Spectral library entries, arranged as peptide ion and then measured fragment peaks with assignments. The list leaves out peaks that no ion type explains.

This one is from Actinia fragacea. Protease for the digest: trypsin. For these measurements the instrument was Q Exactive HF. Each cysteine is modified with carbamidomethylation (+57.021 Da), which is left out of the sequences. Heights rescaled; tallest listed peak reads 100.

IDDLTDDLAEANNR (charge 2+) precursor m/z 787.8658
201.122	31	a2+
229.117	35	b2+
344.144	100	b3+
474.235	44	y4+
603.283	36	y5+
674.316	72	y6+
902.427	49	y8+
1017.445	70	y9+
1100.484	25	y10-H2O+
1118.501	89	y10+
Reliability: very strong, 99%

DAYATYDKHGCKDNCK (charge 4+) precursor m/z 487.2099
110.071	12	immonium H
129.102	46	y1-H2O+
130.086	9	y1-NH3+
136.075	100	immonium Y
147.113	11	y1+
159.076	47	a2+
187.071	10	b2+
207.113	37	internal-AY-CO
235.109	11	internal-AY
307.143	7	y2+
350.134	8	b3+
509.221	9	b13+++
509.711	15	y8++
532.898	10	y13+++
573.761	8	y9++
631.269	8	y10++
712.800	15	y11++
763.327	20	b13++
1018.407	9	y8+
Reliability: very strong, 99%

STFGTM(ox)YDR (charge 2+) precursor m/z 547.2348
120.081	100	immonium F
136.075	29	immonium Y
161.092	22	a2+
171.076	11	b2-H2O+
175.118	54	y1+
189.086	19	b2+
370.654	10	y6-H2O++
444.188	11	y7-H2O++
637.292	10	y5-CH4SO+
694.313	48	y6-CH4SO+
701.290	12	y5+
758.310	41	y6+
841.381	37	y7-CH4SO+
905.379	20	y7+
Reliability: very strong, 99%

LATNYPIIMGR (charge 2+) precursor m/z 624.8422
136.075	61	immonium Y
157.133	67	a2+
175.119	30	y1+
185.128	74	b2+
232.140	24	y2+
363.179	29	y3+
476.264	33	y4+
589.347	25	y5+
849.462	100	y7+
963.506	78	y8+
1064.552	74	y9+
1135.594	26	y10+
Reliability: very strong, 99%